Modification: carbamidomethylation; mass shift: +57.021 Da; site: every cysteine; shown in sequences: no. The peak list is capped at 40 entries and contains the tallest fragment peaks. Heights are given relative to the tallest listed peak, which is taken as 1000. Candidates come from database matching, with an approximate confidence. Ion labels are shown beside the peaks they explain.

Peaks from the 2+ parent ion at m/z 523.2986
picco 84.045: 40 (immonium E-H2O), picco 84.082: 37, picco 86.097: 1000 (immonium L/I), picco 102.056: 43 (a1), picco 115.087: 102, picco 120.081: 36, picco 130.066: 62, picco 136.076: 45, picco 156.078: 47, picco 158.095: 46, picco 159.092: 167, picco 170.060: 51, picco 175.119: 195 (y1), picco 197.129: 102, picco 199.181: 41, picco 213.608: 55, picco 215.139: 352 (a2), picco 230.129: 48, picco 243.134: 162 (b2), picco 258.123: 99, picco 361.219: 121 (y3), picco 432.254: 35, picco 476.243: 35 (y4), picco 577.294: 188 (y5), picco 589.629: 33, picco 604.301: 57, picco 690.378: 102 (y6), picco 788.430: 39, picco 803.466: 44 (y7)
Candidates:
- ELLLTDSVR (0.99)
Calculated monoisotopic mass: 1044.5815 Da
Precursor mass error: +1.1 ppm
Share of listed intensity explained: 67%
Backbone bonds with an ion: 6 of 8
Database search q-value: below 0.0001

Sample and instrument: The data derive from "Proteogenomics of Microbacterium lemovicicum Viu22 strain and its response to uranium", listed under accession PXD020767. The biological material was derived from Microbacterium sp. LEw-1055. Conditions of this sample: strain: Viu22. Proteins were cut into peptides with trypsin. Recorded on Q Exactive HF.